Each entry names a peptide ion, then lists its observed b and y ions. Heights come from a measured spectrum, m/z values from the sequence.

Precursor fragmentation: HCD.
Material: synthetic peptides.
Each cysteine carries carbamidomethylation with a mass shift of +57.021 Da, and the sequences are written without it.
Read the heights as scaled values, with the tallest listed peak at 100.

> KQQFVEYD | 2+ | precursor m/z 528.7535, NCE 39
134.045	100	y1
257.161	26	b2
297.108	84	y2
385.219	37	b3
532.288	47	b4
631.356	32	b5
760.399	26	b6

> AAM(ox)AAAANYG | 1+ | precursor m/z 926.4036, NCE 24
290.117	12	b3
353.146	2	y3
361.154	21	b4
424.183	1	y4
432.191	64	b5
495.220	8	y5
503.228	91	b6
566.257	7	y6
574.265	86	b7
637.294	6	y7
688.308	44	b8
784.329	4	y8
851.372	100	b9

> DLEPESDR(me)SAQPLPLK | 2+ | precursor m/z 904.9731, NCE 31
147.113	17	y1
229.118	17	b2
260.197	10	y2
357.250	100	y3
358.161	4	b3
512.319	4	y9^2
567.386	19	y5
613.349	3	y11^2
621.784	9	b11^2
670.310	10	b12^2
726.396	59	y13^2
790.918	4	y14^2
847.460	20	y15^2
1023.631	4	y9
1114.501	4	b10
1242.560	38	b11
1451.785	12	y13
1452.697	73	b13

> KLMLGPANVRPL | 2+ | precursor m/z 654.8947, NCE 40
132.102	8	y1
229.155	19	y2
242.186	15	b2
373.227	15	b3
383.732	8	y7^2
385.256	10	y3
412.243	4	y8^2
484.324	6	y4
486.311	6	b4
543.332	3	b5
598.367	9	y5
669.404	8	y6
766.457	41	y7
823.478	100	y8
936.562	47	y9
1067.603	55	y10
1180.687	21	y11

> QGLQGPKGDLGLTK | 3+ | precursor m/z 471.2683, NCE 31
147.113	24	y1
186.087	2	b2
248.160	32	y2
299.171	18	b3
361.245	4	y3
416.250	6	y8^2
418.266	22	y4
464.777	15	y9^2
493.287	100	y10^2
531.350	18	y5
557.317	15	y11^2
613.859	11	y12^2
633.346	4	b13^2
642.370	24	y13^2
646.377	5	y6
703.398	26	y7
831.493	8	y8
928.546	2	y9
985.568	4	y10